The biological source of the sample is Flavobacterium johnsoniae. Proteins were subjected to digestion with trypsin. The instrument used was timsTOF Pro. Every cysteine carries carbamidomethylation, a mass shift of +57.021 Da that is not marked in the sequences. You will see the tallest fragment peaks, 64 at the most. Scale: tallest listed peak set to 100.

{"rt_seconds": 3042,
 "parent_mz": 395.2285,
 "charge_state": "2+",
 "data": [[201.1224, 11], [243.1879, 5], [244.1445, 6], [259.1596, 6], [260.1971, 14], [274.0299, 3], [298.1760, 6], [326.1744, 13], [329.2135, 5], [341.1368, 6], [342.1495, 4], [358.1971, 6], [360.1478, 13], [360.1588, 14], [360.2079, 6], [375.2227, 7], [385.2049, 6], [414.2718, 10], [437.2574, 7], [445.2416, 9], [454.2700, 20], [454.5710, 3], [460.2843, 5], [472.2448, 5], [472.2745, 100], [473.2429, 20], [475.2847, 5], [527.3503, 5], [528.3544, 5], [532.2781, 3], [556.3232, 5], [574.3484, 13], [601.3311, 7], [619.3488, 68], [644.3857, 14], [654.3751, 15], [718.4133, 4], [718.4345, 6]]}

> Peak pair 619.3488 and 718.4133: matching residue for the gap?
For a gap of 99.0645, the match is valine (V), with residue mass 99.0684.

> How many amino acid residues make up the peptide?
The peptide is 7 residues long.

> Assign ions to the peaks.
260.1971 is y(2) | 375.2227 is y(3) | 472.2745 is y(4) | 619.3488 is y(5) | 718.4133 is y(6) | 358.1971 is y(3)-NH3 | 454.2700 is y(4)-H2O | 601.3311 is y(5)-H2O | 473.2429 is int FPDL

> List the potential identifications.
AVFPDLK, firm, 99%

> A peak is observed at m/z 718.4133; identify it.
What appears at m/z 718.4133 is y(6), namely the last 6 residues (VFPDLK), charge 1+.

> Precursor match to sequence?
Expected m/z 395.2289; deviation -1.0 ppm.